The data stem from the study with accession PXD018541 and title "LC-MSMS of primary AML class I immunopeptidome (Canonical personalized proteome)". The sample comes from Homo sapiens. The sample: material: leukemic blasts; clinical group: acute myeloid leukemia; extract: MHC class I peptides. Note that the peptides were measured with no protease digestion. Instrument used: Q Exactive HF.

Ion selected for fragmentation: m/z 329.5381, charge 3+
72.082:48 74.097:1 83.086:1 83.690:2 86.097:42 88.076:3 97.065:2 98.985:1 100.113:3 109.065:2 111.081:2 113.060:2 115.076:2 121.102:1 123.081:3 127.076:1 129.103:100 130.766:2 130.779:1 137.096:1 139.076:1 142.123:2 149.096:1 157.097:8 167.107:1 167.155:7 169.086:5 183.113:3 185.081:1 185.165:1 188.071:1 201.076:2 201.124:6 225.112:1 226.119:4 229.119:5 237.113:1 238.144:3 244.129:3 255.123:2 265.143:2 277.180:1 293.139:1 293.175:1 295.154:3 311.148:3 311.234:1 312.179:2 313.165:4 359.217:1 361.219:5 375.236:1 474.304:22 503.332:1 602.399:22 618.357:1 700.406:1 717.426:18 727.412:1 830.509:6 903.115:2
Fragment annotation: V immonium 72.08, L/I immonium 86.10, a2+ 129.10, b2+ 157.10, internal LD-CO 201.12, internal LD 229.12, internal DK 244.13, y6++ 359.22, y3+ 361.22, y4+ 474.30, y5+ 602.40, y6-NH3+ 700.41, y6+ 717.43, y7+ 830.51
Hits:
#1 GVLDKLRSV (very strong)
PTMs: none
Calculated mass: 985.5920 Da
Error: +0.4 ppm
Intensity explained: 75%
Backbone bonds with an ion: 5 of 8
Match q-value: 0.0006
Source protein: Zinc finger CCCH domain-containing protein 14 (ZC3H14, Q6PJT7)
Protein's organism: Homo sapiens
Observed mass: 985.592 Da